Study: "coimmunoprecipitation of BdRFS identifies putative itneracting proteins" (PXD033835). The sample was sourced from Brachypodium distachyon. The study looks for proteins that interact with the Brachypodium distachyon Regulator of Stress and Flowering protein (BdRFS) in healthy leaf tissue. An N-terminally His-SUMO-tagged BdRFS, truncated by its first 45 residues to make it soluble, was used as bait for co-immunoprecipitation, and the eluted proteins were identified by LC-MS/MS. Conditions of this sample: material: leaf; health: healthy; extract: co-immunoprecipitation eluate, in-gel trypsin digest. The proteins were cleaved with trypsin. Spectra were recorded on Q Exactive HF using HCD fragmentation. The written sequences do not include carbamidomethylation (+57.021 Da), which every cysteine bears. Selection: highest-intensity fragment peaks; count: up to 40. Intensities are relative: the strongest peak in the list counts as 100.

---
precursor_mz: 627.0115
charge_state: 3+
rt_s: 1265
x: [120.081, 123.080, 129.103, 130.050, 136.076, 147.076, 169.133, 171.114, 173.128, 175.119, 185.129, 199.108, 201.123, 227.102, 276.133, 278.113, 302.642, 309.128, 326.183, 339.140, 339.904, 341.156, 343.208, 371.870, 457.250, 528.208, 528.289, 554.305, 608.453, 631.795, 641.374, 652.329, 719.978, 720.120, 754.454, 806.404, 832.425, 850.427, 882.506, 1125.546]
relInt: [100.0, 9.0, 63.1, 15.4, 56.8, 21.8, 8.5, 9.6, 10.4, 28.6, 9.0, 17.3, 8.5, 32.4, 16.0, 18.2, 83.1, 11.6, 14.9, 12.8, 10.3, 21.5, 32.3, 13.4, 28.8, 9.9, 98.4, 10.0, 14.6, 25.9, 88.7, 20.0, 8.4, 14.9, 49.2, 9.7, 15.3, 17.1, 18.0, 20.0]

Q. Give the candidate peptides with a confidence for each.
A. KAPEPEPTFQILANPAR, 99%

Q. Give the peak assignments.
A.
120.081  immonium F
171.114  internal PT-CO
175.119  y1
185.129  internal LA
199.108  internal PT
227.102  internal PE
276.133  internal FQ
326.183  y3-NH3
343.208  y3
457.250  y4
528.289  y5
641.374  y6
652.329  b6
754.454  y7
832.425  b8-H2O
850.427  b8
882.506  y8
1125.546  b10

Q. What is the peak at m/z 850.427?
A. The identity of the m/z 850.427 peak is b8: the first 8 residues (KAPEPEPT), charge 1+.

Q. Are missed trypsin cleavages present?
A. Yes, 1: after K1.

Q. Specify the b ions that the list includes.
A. b6, b8 and b10.